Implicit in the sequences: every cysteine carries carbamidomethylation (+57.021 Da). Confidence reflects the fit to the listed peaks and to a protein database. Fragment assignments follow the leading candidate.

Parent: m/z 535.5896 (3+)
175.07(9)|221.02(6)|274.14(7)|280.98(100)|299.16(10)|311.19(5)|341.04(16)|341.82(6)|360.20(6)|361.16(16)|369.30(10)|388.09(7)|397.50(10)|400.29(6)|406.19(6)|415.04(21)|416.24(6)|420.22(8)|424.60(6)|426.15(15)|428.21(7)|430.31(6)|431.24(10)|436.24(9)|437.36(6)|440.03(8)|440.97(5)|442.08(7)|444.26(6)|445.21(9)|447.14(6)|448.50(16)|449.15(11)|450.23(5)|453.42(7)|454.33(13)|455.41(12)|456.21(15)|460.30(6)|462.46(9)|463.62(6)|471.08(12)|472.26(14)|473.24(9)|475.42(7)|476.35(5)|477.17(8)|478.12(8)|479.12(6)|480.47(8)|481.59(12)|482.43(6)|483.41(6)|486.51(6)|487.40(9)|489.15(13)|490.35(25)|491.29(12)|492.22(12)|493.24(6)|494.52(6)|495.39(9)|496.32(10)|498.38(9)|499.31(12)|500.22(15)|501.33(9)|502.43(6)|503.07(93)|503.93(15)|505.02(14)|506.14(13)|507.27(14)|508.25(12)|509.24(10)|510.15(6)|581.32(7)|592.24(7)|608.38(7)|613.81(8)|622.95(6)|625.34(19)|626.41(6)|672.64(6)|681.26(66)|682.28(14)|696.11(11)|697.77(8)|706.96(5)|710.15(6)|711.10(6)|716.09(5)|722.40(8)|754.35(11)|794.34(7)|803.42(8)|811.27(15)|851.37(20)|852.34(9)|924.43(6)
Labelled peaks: 175.07 y1 +R; 274.14 y2 +V; 361.16 y3 +S; 681.26 y5 +CC; 794.34 y6 +L; 851.37 y7 +G; 426.15 y7 2+; 625.34 b6; 754.35 b7 +E; 406.19 b8 2+ +G; 924.43 b9 +L; 626.41 b6 isotope; 682.28 y5 isotope; 852.34 y7 isotope
Sequence: GPKDNLEGLCCSVR
Confidence: secure, 98%
Elemental formula: C64H109N21O23S2
Mass error: +1.4 ppm
Explained intensity: 18%
From protein: Flagellum targeting protein kharon1 (TCDM_03483, V5B3K7)
Taxon: Trypanosoma cruzi
Order not shown by the fragments: G1-L6

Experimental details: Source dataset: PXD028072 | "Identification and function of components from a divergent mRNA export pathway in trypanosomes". The sample was obtained from Trypanosoma cruzi Dm28c. The sample: strain: Dm28c; treatment: pull-down bait TcSub2. Digestion of the proteins employed trypsin. For these measurements the instrument was LTQ Orbitrap XL ETD. The fragment scans are low resolution (about ±0.5 m/z).